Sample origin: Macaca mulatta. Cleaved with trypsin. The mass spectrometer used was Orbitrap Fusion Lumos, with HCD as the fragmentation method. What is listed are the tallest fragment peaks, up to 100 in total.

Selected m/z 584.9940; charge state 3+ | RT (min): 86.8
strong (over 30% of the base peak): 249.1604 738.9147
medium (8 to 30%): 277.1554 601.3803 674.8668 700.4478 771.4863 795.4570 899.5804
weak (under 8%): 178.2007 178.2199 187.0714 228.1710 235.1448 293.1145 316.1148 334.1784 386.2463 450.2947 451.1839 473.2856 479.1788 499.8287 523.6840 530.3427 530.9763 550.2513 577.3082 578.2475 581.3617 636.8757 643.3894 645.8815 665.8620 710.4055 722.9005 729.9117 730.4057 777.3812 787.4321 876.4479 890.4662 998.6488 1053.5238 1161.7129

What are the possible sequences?
YLGEEYVKAVANLRK [99%]

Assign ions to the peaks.
m/z 530.3427: y4
m/z 601.3803: y5
m/z 700.4478: y6
m/z 771.4863: y7
m/z 386.2463: y7^2+
m/z 899.5804: y8
m/z 450.2947: y8^2+
m/z 998.6488: y9
m/z 499.8287: y9^2+
m/z 1161.7129: y10
m/z 581.3617: y10^2+
m/z 645.8815: y11^2+
m/z 710.4055: y12^2+
m/z 738.9147: y13^2+
m/z 795.4570: y14^2+
m/z 277.1554: b2
m/z 334.1784: b3
m/z 1053.5238: b9
m/z 636.8757: y11-H2O^2+
m/z 729.9117: y13-H2O^2+
m/z 730.4057: y13-NH3^2+
m/z 249.1604: a2
m/z 187.0714: internal GE
m/z 228.1710: internal VK
m/z 293.1145: internal EY
m/z 316.1148: internal GEE
m/z 479.1788: internal GEEY

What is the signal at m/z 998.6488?
The peak at m/z 998.6488 belongs to y9, i.e. the last 9 residues (VKAVANLRK), charge 1+.

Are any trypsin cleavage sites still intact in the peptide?
2; cleavage was missed after K8 and R14.

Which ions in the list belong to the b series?
b2, b3 and b9.

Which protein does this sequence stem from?
Serotransferrin (TF, F7DHR8), residues 669 to 683 (shared; other genes: 1).